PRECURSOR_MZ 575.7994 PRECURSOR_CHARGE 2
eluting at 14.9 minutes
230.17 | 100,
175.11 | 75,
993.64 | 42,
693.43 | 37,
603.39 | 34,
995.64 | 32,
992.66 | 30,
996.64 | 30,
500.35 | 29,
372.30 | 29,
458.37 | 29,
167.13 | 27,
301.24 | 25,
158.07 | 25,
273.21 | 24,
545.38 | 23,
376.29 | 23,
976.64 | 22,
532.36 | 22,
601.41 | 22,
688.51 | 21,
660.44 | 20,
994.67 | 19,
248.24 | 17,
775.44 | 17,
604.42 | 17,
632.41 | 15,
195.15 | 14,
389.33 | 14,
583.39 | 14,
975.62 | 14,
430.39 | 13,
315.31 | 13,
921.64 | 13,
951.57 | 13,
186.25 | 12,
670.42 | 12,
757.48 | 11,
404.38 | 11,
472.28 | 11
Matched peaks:
- 175.11: y1
- 693.43: y6
- 458.37: b2
- 158.07: y1-NH3
- 273.21: y2-NH3
- 545.38: b3
- 976.64: b7
- 632.41: b4
- 430.39: a2
- 315.31: a1
Assignment: [TMT6plex]-LDSSTQDR (confidence 98%)
Elemental formula: C43[13C]4H80N13[15N]O19 | Calculated mass: 1149.5829 Da | Bonds covered: 4 of 7 | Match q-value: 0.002 | Protein: Bromodomain-containing protein 7 (BRD7, Q9NPI1) | Order taken from the database: L1-D2, T5-D7

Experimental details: Material from Homo sapiens was analysed. The digesting enzyme was trypsin. For these measurements the instrument was Orbitrap Fusion and fragmentation was done by HCD. Fragment m/z values are accurate only to about 0.5.